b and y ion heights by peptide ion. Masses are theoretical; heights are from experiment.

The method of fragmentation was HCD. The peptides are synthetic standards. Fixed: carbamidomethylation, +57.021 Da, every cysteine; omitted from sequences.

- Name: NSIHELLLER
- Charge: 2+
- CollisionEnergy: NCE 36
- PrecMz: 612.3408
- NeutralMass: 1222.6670
m/z|相対強度|帰属
175.119|311|y1
202.082|323|b2
304.162|60|y2
315.166|111|b3
417.246|119|y3
452.225|97|b4
455.261|708|y7^2+
511.803|44|y8^2+
530.330|228|y4
555.319|29|y9^2+
581.268|102|b5
643.414|602|y5
694.352|64|b6
772.456|938|y6
807.436|33|b7
909.515|1000|y7
1022.599|101|y8
1109.631|11|y9

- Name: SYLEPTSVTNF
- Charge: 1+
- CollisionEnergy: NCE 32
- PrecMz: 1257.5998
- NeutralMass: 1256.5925
m/z|相対強度|帰属
251.103|1000|b2
280.129|182|y2
364.187|590|b3
381.177|209|y3
480.245|25|y4
493.229|347|b4
567.277|59|y5
590.282|51|b5
668.325|22|y6
691.330|67|b6
765.378|615|y7
778.362|95|b7
877.430|66|b8
978.478|29|b9

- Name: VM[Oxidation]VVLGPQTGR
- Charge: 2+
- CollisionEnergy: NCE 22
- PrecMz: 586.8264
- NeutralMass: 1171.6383
m/z|相対強度|帰属
175.119|5|y1
232.140|37|y2
247.111|481|b2
333.188|25|y3
346.180|443|b3
364.706|6|y7^2+
414.240|6|y8^2+
445.248|431|b4
461.247|4|y4
463.775|25|y9^2+
537.292|106|y10^2+
558.332|466|b5
615.321|1000|y6
712.406|5|b7
728.405|680|y7
827.473|413|y8
840.465|13|b8
926.542|642|y9
941.512|18|b9
1073.577|4|y10